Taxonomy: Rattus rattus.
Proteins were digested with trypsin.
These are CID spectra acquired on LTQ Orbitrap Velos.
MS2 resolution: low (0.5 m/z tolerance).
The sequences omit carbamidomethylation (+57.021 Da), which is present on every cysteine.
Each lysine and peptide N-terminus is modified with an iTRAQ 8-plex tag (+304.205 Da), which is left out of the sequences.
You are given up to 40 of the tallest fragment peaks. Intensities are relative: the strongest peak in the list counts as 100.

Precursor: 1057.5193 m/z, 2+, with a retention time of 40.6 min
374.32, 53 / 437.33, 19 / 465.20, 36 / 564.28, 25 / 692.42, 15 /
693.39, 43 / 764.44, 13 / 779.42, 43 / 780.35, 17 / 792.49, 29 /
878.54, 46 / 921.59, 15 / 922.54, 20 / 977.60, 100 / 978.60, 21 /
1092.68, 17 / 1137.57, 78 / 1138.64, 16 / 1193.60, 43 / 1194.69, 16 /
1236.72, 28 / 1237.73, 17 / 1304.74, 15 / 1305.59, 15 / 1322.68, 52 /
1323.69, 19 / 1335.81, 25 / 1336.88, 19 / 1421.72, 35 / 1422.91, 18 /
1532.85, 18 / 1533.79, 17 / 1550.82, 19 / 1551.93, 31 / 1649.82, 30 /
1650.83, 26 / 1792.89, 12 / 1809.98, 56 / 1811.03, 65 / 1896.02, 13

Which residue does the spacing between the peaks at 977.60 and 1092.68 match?
The two peaks differ by 115.08; this matches aspartate (D), residue mass 115.03.

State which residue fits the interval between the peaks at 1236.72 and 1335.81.
Difference 99.09, in line with valine (V) (residue mass 99.07).

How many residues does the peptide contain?
17 residues long.

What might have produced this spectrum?
CVEVETDVVSNTSGSAR
Probability correct: 99%

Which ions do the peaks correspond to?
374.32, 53 [unassigned] / 437.33, 19 [a1] / 465.20, 36 [b1] / 564.28, 25 [b2] / 692.42, 15 [y7] /
693.39, 43 [b3] / 764.44, 13 [a4] / 779.42, 43 [y8] / 780.35, 17 [y8 13C] / 792.49, 29 [b4] /
878.54, 46 [y9] / 921.59, 15 [b5] / 922.54, 20 [unassigned] / 977.60, 100 [y10] / 978.60, 21 [y10 13C] /
1092.68, 17 [y11] / 1137.57, 78 [b7] / 1138.64, 16 [b7 13C] / 1193.60, 43 [y12] / 1194.69, 16 [y12 13C] /
1236.72, 28 [b8] / 1237.73, 17 [b8 13C] / 1304.74, 15 [y13-H2O] / 1305.59, 15 [y13-NH3] / 1322.68, 52 [y13] /
1323.69, 19 [y13 13C] / 1335.81, 25 [b9] / 1336.88, 19 [b9 13C] / 1421.72, 35 [y14] / 1422.91, 18 [y14 13C] /
1532.85, 18 [y15-H2O] / 1533.79, 17 [unassigned] / 1550.82, 19 [y15] / 1551.93, 31 [unassigned] / 1649.82, 30 [y16] /
1650.83, 26 [y16 13C] / 1792.89, 12 [unassigned] / 1809.98, 56 [unassigned] / 1811.03, 65 [unassigned] / 1896.02, 13 [unassigned]

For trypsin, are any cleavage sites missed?
No, none.

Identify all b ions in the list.
b1, b2, b3, b4, b5, b7, b8 and b9.